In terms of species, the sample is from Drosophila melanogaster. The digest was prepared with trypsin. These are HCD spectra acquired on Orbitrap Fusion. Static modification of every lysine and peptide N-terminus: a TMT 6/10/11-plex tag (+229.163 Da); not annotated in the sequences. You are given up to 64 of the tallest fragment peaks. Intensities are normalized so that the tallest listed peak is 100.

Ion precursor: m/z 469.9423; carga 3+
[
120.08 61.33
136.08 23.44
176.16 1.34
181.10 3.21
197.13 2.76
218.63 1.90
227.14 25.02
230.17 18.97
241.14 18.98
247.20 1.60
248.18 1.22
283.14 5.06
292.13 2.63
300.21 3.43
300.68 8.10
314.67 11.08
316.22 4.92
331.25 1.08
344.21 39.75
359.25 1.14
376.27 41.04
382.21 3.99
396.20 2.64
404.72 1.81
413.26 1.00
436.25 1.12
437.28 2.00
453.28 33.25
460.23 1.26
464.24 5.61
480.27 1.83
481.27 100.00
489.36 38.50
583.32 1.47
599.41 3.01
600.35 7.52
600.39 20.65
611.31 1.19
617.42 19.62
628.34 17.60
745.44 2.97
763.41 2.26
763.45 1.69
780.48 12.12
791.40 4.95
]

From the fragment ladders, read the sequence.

For the precursor at m/z 469.9423 in charge state 3+, the neutral mass is 1406.805 Da.

Stepping through the y ions from the C-terminus, beginning from water plus a proton (19.018):
y1 376.27: +357.25 = K(+229.16)
y2 489.36: +113.09 = L/I
y3 617.42: +128.06 = Q
y4 780.48: +163.06 = Y
Subtract the last y ion from the whole peptide (MH+): 627.33 = a stretch of undetermined residues

The b series goes from the N-terminus, and its starting value is a proton (1.007):
b1 344.21: +343.20 = N with the terminal +229.16
b2 481.27: +137.06 = H
b3 628.34: +147.07 = F
b4 791.40: +163.06 = Y
What remains between the final b ion and the whole peptide (MH+, less water)? 598.40 = a stretch of undetermined residues

NHFYQLK matches; calculated mass 1406.808 Da. Note that the steps do not separate L from I.

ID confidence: confident, 99%
Peaks accounted for: [(376.27, "y1"), (489.36, "y2"), (617.42, "y3"), (780.48, "y4"), (344.21, "b1"), (481.27, "b2"), (241.14, "b2++"), (628.34, "b3"), (314.67, "b3++"), (791.40, "b4"), (396.20, "b4++"), (460.23, "b5++"), (359.25, "y1-NH3"), (599.41, "y3-H2O"), (600.39, "y3-NH3"), (763.45, "y4-NH3"), (464.24, "b2-NH3"), (611.31, "b3-NH3"), (316.22, "a1"), (453.28, "a2"), (600.35, "a3"), (763.41, "a4"), (292.13, "internal YQ"), (120.08, "immonium F"), (136.08, "immonium Y"), (230.17, "tag ion")]